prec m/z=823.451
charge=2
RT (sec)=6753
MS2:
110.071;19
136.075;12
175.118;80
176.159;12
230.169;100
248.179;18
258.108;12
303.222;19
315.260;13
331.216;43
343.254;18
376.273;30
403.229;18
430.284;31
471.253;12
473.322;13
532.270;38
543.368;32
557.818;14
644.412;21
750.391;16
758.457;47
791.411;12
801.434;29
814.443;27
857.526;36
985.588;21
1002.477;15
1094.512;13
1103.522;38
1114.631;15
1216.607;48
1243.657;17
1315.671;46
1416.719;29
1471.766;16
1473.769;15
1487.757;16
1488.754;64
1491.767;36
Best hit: [+229.1629]-TVLTNVQEELDR
ID confidence: confident, 99%
Modified residues: a TMT 6/10/11-plex tag on the N-terminus
Cleavages seen: 10 of 11
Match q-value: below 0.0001
Observed mass: 1644.887 Da
Peak identities: 175.118 -> y1 | 230.169 -> intact tag | 258.108 -> int QE | 303.222 -> a1 | 331.216 -> b1 | 403.229 -> y3 | 430.284 -> b2 | 532.270 -> y4 | 543.368 -> b3 | 644.412 -> b4 | 758.457 -> b5 | 814.443 -> precursor-18^2 | 857.526 -> b6 | 985.588 -> b7 | 1002.477 -> y8 | 1103.522 -> y9 | 1114.631 -> b8 | 1216.607 -> y10 | 1243.657 -> b9 | 1315.671 -> y11 | 1471.766 -> b11

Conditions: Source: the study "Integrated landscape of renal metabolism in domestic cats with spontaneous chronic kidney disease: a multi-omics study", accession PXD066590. This sample is of Felis catus origin. Experimental condition: material: kidney cortex. Cleaved with trypsin. The mass spectrometer used for acquisition was Orbitrap Fusion Lumos.